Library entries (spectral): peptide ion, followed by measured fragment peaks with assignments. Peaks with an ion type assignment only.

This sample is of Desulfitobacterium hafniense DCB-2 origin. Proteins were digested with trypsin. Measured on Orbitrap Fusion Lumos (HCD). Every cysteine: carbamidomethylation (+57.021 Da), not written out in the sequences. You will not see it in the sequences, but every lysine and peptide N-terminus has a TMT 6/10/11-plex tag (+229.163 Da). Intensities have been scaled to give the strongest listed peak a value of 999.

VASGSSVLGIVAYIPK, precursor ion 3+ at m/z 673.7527
(136.076 81)(Imm-Y) (143.119 28)(internal-LG-28)
(171.114 33)(internal-LG) (207.114 19)(internal-AY-28)
(230.171 116)(tag ion) (235.109 20)(internal-AY)
(270.182 25)(internal-VLG) (329.240 30)(b1)
(334.178 25)(internal-VAY) (376.278 120)(y1)
(400.278 32)(b2) (473.332 999)(y2)
(544.332 22)(b4) (586.416 101)(y3)
(613.354 18)(b5-18) (631.365 42)(b5)
(700.387 123)(b6-18) (718.398 215)(b6)
(749.480 84)(y4) (789.471 43)(a7)
(799.455 58)(b7-18) (817.467 274)(b7)
(820.518 77)(y5) (919.586 25)(y6)
(930.551 118)(b8) (987.573 615)(b9)
(1100.657 75)(b10)
Match confidence: 99%

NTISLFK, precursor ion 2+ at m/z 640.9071
(120.082 88)(Imm-F) (230.172 999)(tag ion)
(316.220 84)(a1) (344.215 247)(b1)
(376.278 341)(y1) (417.269 160)(a2)
(445.264 244)(b2) (506.321 75)(y2-17)
(523.348 234)(y2) (530.354 64)(a3)
(558.349 160)(b3) (627.371 78)(b4-18)
(632.395 70)(prec-17^2+) (636.433 115)(y3)
(645.381 218)(b4) (723.465 307)(y4)
(740.454 76)(b5-18) (758.465 143)(b5)
(836.549 120)(y5) (905.535 72)(b6)
(937.597 122)(y6)
Match confidence: 99%